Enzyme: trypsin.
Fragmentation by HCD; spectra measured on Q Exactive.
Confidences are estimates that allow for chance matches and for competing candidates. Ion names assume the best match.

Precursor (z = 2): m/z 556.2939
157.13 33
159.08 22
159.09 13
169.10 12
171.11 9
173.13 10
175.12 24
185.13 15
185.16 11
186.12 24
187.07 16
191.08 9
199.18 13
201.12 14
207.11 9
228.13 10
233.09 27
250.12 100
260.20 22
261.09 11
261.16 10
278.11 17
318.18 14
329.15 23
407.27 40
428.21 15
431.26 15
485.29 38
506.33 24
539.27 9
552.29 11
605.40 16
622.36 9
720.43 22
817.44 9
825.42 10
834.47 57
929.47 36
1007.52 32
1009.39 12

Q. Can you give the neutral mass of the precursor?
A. Evaluating 2 × (m/z − 1.00728) gives 1110.573 Da.

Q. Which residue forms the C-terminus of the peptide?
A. K (lysine).

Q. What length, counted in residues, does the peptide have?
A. 9 residues.

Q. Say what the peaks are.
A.
250.12 → a2
260.20 → y2
261.09 → b2-17
278.11 → b2
329.15 → int. NDV
407.27 → y3
428.21 → int. NDVV
506.33 → y4
605.40 → y5
720.43 → y6
817.44 → y7-17
834.47 → y7

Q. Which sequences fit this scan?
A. NYNDVVFLK (prob. 99%)